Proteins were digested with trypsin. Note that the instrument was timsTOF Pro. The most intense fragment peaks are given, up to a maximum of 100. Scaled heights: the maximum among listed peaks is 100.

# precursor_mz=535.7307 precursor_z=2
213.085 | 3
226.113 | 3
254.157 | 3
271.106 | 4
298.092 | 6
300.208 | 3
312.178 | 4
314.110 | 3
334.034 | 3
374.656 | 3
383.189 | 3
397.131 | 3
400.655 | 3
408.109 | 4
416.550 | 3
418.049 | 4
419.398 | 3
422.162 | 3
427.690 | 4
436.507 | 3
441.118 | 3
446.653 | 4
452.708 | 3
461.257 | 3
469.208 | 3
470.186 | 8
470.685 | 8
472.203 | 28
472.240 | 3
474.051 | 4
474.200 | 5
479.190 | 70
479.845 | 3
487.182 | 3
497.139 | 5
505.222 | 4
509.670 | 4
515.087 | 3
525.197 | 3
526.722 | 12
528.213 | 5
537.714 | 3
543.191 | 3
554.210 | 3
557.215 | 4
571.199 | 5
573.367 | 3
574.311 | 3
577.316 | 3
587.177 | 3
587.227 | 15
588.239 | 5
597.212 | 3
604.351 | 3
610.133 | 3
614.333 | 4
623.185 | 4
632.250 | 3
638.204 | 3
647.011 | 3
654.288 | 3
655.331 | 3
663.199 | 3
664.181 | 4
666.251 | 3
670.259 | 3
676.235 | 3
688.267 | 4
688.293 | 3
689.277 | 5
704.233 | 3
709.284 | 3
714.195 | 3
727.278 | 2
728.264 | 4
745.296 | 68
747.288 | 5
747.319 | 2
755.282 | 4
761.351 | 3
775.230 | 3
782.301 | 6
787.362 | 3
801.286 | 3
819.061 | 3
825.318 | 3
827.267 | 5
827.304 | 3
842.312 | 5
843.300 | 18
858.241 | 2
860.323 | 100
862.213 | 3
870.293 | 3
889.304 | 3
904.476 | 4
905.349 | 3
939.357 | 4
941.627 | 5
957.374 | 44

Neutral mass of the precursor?
In daltons, 1069.447, from (m/z − 1.00728) × 2.

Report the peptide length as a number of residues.
Residues: 9.

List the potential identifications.
IPDGTDC(+57.02)HR [99%]

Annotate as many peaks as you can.
312.178 (y2 +HR); 472.203 (y3 +C(+57.02)); 587.227 (y4 +D); 745.296 (y6 +GT); 860.323 (y7 +D); 957.374 (y8 +P); 479.190 (y8 2+); 383.189 (b4); 670.259 (y5-H2O); 727.278 (y6-H2O); 728.264 (y6-NH3); 842.312 (y7-H2O); 843.300 (y7-NH3); 939.357 (y8-H2O); 470.186 (y8-H2O 2+); 526.722 (parent-H2O 2+); 213.085 (int PD); 298.092 (int C(+57.02)H); 470.685 (y8-H2O 2+ iso1)

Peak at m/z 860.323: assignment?
m/z 860.323 is identified as y7, representing the last 7 residues (DGTDCHR), charge 1+.

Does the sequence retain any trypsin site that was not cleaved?
The peptide contains none.